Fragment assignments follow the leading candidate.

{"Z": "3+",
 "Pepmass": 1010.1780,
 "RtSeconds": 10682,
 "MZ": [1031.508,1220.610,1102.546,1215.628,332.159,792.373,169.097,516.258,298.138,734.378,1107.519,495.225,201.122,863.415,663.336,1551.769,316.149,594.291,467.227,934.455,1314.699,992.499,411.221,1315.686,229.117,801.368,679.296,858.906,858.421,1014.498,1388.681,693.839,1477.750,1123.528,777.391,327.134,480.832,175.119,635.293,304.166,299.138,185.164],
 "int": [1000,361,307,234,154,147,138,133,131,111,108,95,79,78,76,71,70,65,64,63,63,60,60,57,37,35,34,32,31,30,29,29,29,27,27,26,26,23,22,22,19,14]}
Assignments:
ion	m/z
y1 +R	175.119
y6	663.336
y7 +A	734.378
y8 +E	863.415
y9 +A	934.455
y10 +P	1031.508
y10++	516.258
y11 +A	1102.546
y12 +I	1215.628
y13 +V	1314.699
y14 +Y	1477.750
b2 +DI	229.117
b3 +S	316.149
b10	1107.519
b11 +I	1220.610
b13 +PA	1388.681
b14 +Y	1551.769
b3-H2O	298.138
b4-H2O	411.221
a2	201.122
PA internal	169.097
YY-CO internal	299.138
YY internal	327.134
PAY internal	332.159
PAYY internal	495.225
PAYYV internal	594.291
PNMQHA internal	679.296
Candidate: DISLPNMQHAIPAYYVIAPAEASSNLSR
Posterior probability: 99%
Could also be: -
Modified residues: none | Theoretical neutral mass: 3027.5124 Da | Mass error: -0.1 ppm | Matched intensity: 85% | Backbone bonds with an ion: 15 of 27 | Source protein: Glutamyl-tRNA(Gln) amidotransferase subunit A (gatA, Q9HVT8) | Location: 294-321 | Taxon: Pseudomonas aeruginosa | Neutral mass: 3027.512 Da | Residues the ladder does not order: D1-I2, L4-A10, P12-A13, S23-S27

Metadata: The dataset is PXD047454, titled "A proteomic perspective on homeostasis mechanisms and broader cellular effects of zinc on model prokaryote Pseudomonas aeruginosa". Sampled organism(s): Pseudomonas aeruginosa PAO1. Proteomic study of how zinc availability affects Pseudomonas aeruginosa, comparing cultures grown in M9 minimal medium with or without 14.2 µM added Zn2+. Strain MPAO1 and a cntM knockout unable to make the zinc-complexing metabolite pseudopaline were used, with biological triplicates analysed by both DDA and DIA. Experimental condition: material: cells; medium: M9 minimal medium; time: 16 h (mid-log phase). Digestion protease: trypsin. The spectra were recorded on Q Exactive.